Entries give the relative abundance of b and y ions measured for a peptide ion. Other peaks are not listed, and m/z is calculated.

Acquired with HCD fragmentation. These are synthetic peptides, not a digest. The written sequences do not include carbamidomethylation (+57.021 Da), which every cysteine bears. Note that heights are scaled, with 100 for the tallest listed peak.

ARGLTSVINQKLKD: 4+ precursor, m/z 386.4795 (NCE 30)
BEGIN PEAKS
134.0448 | 28 (y1)
188.1155 | 4 (y3(2+))
228.1455 | 14 (b2)
250.1530 | 16 (b5(2+))
262.1397 | 31 (y2)
285.1670 | 52 (b3)
373.2138 | 32 (y6(2+))
375.2238 | 18 (y3)
398.2510 | 100 (b4)
429.7558 | 73 (y7(2+))
479.2900 | 13 (y8(2+))
499.2987 | 23 (b5)
503.3188 | 20 (y4)
522.8060 | 22 (y9(2+))
586.3307 | 27 (b6)
631.3774 | 16 (y5)
745.4203 | 63 (y6)
858.5043 | 32 (y7)
END PEAKS

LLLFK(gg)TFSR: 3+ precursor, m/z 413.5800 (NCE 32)
BEGIN PEAKS
175.1190 | 14 (y1)
227.1754 | 44 (b2)
262.1510 | 20 (y2)
340.2595 | 2 (b3)
376.7061 | 7 (y5(2+))
409.2194 | 34 (y3)
450.2403 | 16 (y6(2+))
506.7823 | 5 (y7(2+))
510.2671 | 100 (y4)
752.4050 | 57 (y5)
899.4734 | 34 (y6)
1012.5574 | 4 (y7)
END PEAKS

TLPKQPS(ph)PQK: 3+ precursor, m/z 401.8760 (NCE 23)
BEGIN PEAKS
147.1128 | 2 (y1)
215.1390 | 19 (b2)
372.2242 | 4 (y3)
495.2444 | 100 (y8(2+))
636.2753 | 10 (y5)
764.3339 | 2 (y6)
892.4288 | 2 (y7)
END PEAKS

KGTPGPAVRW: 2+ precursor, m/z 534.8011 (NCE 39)
BEGIN PEAKS
186.1237 | 18 (b2)
205.0972 | 1 (y1)
287.1714 | 14 (b3)
314.6819 | 8 (y5(2+))
361.1983 | 3 (y2)
391.7190 | 15 (y7(2+))
432.7561 | 6 (b9(2+))
460.2667 | 2 (y3)
531.3038 | 4 (y4)
628.3566 | 19 (y5)
685.3780 | 29 (y6)
782.4308 | 100 (y7)
883.4785 | 7 (y8)
940.4999 | 31 (y9)
END PEAKS

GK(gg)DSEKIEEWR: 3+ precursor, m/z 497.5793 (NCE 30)
BEGIN PEAKS
175.1190 | 5 (y1)
300.1666 | 4 (b2)
361.1983 | 22 (y2)
366.6874 | 3 (y5(2+))
415.1936 | 3 (b3)
430.7349 | 9 (y6(2+))
490.2408 | 16 (y3)
495.2562 | 3 (y7(2+))
501.2485 | 1 (b8(2+))
538.7722 | 19 (y8(2+))
596.2856 | 100 (y9(2+))
619.2834 | 42 (y4)
631.2682 | 4 (b5)
717.3546 | 12 (y10(2+))
732.3675 | 26 (y5)
759.3632 | 3 (b6)
860.4625 | 6 (y6)
989.5051 | 1 (y7)
1076.5371 | 1 (y8)
1191.5641 | 1 (y9)
END PEAKS

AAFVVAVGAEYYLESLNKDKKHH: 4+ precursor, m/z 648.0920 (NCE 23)
BEGIN PEAKS
143.0815 | 14 (b2)
156.0768 | 11 (y1)
290.1499 | 40 (b3)
293.1357 | 2 (y2)
389.2183 | 24 (b4)
488.2867 | 11 (b5)
553.8069 | 1 (y9(2+))
558.9581 | 1 (y13(3+))
559.3239 | 7 (b6)
601.9724 | 2 (y14(3+))
618.3282 | 5 (y10(2+))
625.6514 | 6 (y15(3+))
644.6585 | 35 (y16(3+))
658.3923 | 2 (b7)
674.8702 | 7 (y11(2+))
677.6813 | 48 (y17(3+))
701.3604 | 58 (y18(3+))
715.4138 | 1 (b8)
734.3832 | 100 (y19(3+))
756.4019 | 9 (y12(2+))
767.4059 | 24 (y20(3+))
816.4288 | 16 (y21(3+))
837.9335 | 12 (y13(2+))
902.4548 | 9 (y14(2+))
937.9734 | 7 (y15(2+))
966.4841 | 55 (y16(2+))
1016.0184 | 22 (y17(2+))
1051.5369 | 24 (y18(2+))
1101.0712 | 11 (y19(2+))
END PEAKS

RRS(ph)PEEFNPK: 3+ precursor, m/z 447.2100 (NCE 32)
BEGIN PEAKS
147.1128 | 23 (y1)
157.1084 | 19 (b2(2+))
240.6076 | 92 (b3(2+))
244.1656 | 100 (y2)
313.2095 | 6 (b2)
353.6552 | 26 (b5(2+))
358.2085 | 12 (y3)
418.1765 | 63 (b6(2+))
430.7111 | 28 (y7(2+))
480.2079 | 6 (b3)
491.7108 | 48 (b7(2+))
505.2769 | 16 (y4)
548.7322 | 89 (b8(2+))
634.3195 | 24 (y5)
706.3032 | 4 (b5)
763.3621 | 18 (y6)
835.3458 | 6 (b6)
860.4149 | 51 (y7)
982.4142 | 5 (b7)
END PEAKS

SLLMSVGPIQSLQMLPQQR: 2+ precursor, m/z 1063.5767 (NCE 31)
BEGIN PEAKS
175.1190 | 6 (y1)
201.1234 | 16 (b2)
303.1775 | 3 (y2)
314.2074 | 28 (b3)
431.2361 | 2 (y3)
445.2479 | 4 (b4)
528.2889 | 100 (y4)
532.2800 | 4 (b5)
641.3729 | 21 (y5)
688.3698 | 2 (b7)
719.8954 | 2 (y12(2+))
748.4061 | 2 (y13(2+))
772.4134 | 13 (y6)
900.4720 | 15 (y7)
1013.5561 | 7 (y8)
1100.5881 | 16 (y9)
1228.6466 | 11 (y10)
1438.7834 | 20 (y12)
1495.8049 | 31 (y13)
1594.8734 | 3 (y14)
1681.9054 | 4 (y15)
END PEAKS

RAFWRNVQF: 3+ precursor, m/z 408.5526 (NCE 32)
BEGIN PEAKS
166.0863 | 93 (y1)
228.1455 | 12 (b2)
359.2008 | 50 (b5(2+))
375.2139 | 11 (b3)
416.2223 | 100 (b6(2+))
465.7565 | 31 (b7(2+))
529.7858 | 17 (b8(2+))
561.2932 | 9 (b4)
END PEAKS

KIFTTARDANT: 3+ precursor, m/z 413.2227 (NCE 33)
BEGIN PEAKS
120.0655 | 100 (y1)
242.1863 | 24 (b2)
389.2547 | 18 (b3)
467.2613 | 21 (b8(2+))
490.3024 | 11 (b4)
502.7798 | 21 (b9(2+))
559.8013 | 11 (b10(2+))
647.3107 | 5 (y6)
END PEAKS

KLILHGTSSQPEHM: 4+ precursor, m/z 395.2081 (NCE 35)
BEGIN PEAKS
150.0583 | 14 (y1)
242.1863 | 9 (b2)
257.1099 | 37 (y4(2+))
287.1172 | 100 (y2)
303.2103 | 10 (b5(2+))
331.7210 | 11 (b6(2+))
355.2704 | 7 (b3)
382.2449 | 20 (b7(2+))
416.1598 | 19 (y3)
425.7609 | 14 (b8(2+))
468.3544 | 9 (b4)
469.2769 | 16 (b9(2+))
513.2126 | 66 (y4)
605.4133 | 7 (b5)
662.4348 | 1 (b6)
763.4825 | 3 (b7)
850.5145 | 1 (b8)
END PEAKS

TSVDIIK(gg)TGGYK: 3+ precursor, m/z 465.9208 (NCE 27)
BEGIN PEAKS
147.1128 | 12 (y1)
189.0870 | 39 (b2)
263.1370 | 2 (y5(2+))
288.1554 | 2 (b3)
310.1761 | 5 (y2)
367.1976 | 8 (y3)
384.2060 | 28 (y6(2+))
403.1823 | 32 (b4)
424.2191 | 41 (y4)
440.7480 | 33 (y7(2+))
497.2900 | 18 (y8(2+))
516.2664 | 24 (b5)
525.2667 | 100 (y5)
554.8035 | 16 (y9(2+))
604.3377 | 22 (y10(2+))
629.3505 | 6 (b6)
647.8537 | 11 (y11(2+))
767.4046 | 73 (y6)
871.4883 | 1 (b7)
880.4887 | 35 (y7)
993.5728 | 8 (y8)
1108.5997 | 14 (y9)
END PEAKS

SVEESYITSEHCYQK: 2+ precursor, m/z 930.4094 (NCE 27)
BEGIN PEAKS
147.1128 | 7 (y1)
187.1077 | 20 (b2)
316.1503 | 18 (b3)
438.2347 | 6 (y3)
445.1929 | 8 (b4)
532.2249 | 8 (b5)
598.2654 | 21 (y4)
664.8006 | 7 (y10(2+))
695.2883 | 8 (b6)
708.3167 | 23 (y11(2+))
735.3243 | 24 (y5)
772.8380 | 34 (y12(2+))
837.3593 | 38 (y13(2+))
864.3669 | 8 (y6)
951.3989 | 26 (y7)
1052.4465 | 100 (y8)
1165.5306 | 53 (y9)
1328.5940 | 22 (y10)
1415.6260 | 11 (y11)
END PEAKS

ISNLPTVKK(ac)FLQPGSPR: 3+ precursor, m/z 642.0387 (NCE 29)
BEGIN PEAKS
175.1190 | 1 (y1)
201.1234 | 7 (b2)
257.1426 | 7 (y5(2+))
272.1717 | 4 (y2)
315.1663 | 28 (b3)
416.2252 | 3 (y4)
428.2504 | 7 (b4)
512.3135 | 1 (b9(2+))
513.2780 | 56 (y5)
600.3484 | 8 (y10(2+))
641.3365 | 15 (y6)
649.8826 | 6 (y11(2+))
700.4064 | 5 (y12(2+))
725.4192 | 1 (b7)
748.9328 | 100 (y13(2+))
754.4206 | 9 (y7)
805.4749 | 8 (y14(2+))
862.4963 | 14 (y15(2+))
901.4890 | 11 (y8)
906.0123 | 25 (y16(2+))
1071.5946 | 8 (y9)
1170.6881 | 2 (b10)
1199.6896 | 4 (y10)
1283.7722 | 1 (b11)
1298.7579 | 1 (y11)
END PEAKS